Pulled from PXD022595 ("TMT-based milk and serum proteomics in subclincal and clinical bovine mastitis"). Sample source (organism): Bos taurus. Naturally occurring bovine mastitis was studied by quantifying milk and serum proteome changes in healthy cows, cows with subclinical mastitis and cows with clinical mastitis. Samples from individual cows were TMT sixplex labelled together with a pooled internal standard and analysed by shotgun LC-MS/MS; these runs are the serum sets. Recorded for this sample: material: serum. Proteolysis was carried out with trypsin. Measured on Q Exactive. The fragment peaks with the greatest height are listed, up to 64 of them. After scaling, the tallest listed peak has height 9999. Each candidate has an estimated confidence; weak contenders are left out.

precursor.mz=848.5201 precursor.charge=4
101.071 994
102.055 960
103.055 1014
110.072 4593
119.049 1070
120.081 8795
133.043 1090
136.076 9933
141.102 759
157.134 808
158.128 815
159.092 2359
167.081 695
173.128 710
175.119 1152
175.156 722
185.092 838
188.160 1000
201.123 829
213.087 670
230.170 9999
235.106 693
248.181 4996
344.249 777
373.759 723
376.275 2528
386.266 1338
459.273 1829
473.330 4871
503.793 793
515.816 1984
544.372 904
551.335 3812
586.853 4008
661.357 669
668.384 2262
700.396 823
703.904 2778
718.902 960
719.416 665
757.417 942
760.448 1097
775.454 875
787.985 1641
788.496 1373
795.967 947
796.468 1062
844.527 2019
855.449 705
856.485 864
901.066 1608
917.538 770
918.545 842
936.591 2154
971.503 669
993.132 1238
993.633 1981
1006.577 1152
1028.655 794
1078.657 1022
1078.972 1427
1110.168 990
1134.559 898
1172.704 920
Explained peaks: 376.28: y1, 373.76: y4^2, 918.55: y6, 787.99: y10^2, 844.53: y11^2, 901.07: y12^2, 936.59: y13^2, 993.13: y14^2, 1028.66: y15^2, 1110.17: y16^2, 386.27: b1, 917.54: b6, 459.27: b6^2, 515.82: b7^2, 551.34: b8^2, 1172.70: b9, 586.85: b9^2, 668.38: b10^2, 703.90: b11^2, 760.45: b12^2, 795.97: b13^2, 173.13: int TV-28, 201.12: int TV, 235.11: int AY, 102.06: imm. E, 136.08: imm. Y, 230.17: intact tag, 796.47: b13^2+i, 993.63: y14^2+i
Interpretation: [TMT6plex]-RPYTVAIAAYALALLGK[TMT6plex]LEGDRLTK[TMT6plex] 99%
Calculated monoisotopic mass: 3390.0371 Da; Precursor mass error: +4.2 ppm; Intensity explained: 54%; Bond coverage: 14 of 24; Neutral mass: 3390.051 Da